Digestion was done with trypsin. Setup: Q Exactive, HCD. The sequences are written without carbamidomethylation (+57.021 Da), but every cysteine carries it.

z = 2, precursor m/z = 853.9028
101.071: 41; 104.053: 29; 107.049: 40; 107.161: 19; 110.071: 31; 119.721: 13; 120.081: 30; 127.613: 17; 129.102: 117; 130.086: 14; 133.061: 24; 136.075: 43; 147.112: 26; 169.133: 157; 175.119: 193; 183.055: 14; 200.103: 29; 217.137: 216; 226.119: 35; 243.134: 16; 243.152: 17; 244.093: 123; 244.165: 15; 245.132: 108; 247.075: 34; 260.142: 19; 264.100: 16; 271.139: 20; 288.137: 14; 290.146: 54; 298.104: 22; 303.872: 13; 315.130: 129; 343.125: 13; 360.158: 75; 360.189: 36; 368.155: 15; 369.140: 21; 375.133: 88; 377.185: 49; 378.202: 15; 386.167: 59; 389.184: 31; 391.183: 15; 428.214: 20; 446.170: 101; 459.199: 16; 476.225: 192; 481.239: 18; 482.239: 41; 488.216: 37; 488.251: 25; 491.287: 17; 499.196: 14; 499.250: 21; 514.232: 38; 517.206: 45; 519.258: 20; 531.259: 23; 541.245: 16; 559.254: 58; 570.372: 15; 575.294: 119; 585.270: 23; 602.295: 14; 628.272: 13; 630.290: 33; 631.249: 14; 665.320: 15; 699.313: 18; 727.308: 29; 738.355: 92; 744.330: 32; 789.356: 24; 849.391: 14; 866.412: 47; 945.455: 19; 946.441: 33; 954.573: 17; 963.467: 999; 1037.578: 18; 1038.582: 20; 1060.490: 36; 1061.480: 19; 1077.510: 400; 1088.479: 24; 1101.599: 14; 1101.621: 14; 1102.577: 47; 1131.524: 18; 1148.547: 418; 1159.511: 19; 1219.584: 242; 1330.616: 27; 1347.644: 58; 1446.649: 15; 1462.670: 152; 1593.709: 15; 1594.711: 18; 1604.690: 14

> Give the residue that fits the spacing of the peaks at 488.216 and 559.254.
The gap is 71.038, which matches alanine (A), residue mass 71.037.

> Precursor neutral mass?
Take the m/z, subtract 1.00728, multiply what remains by 2, and you get 1705.791 Da.

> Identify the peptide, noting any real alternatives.
IMDQAANPQYVWDR
Probability: 0.99

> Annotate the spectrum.
mz,ion
101.071,immonium Q
104.053,immonium M
136.075,immonium Y
175.119,y1
200.103,internal-QA
217.137,a2
226.119,internal-PQ
244.093,internal-DQ
245.132,b2
247.075,internal-MD
271.139,internal-QAA
290.146,y2
315.130,internal-DQA
360.158,b3
375.133,internal-MDQ
386.167,internal-DQAA
389.184,internal-PQY
446.170,internal-MDQA
459.199,y3-NH3
476.225,y3
482.239,y7(2+)
488.216,b4
488.251,internal-PQYV
531.259,a5
541.245,b5-H2O
559.254,b5
575.294,y4
602.295,a6
630.290,b6
665.320,y11-H2O(2+)
727.308,b7-NH3
738.355,y5
744.330,b7
789.356,internal-PQYVWD
849.391,y6-NH3
866.412,y6
945.455,y7-H2O
946.441,y7-NH3
963.467,y7
1060.490,y8-NH3
1077.510,y8
1131.524,y9-NH3
1148.547,y9
1219.584,y10
1330.616,y11-NH3
1347.644,y11
1462.670,y12
1593.709,y13
1594.711,y13 iso1

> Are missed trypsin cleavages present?
It has none.

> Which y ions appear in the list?
y1, y2, y3, y4, y5, y6, y7, y8, y9, y10, y11, y12 and y13.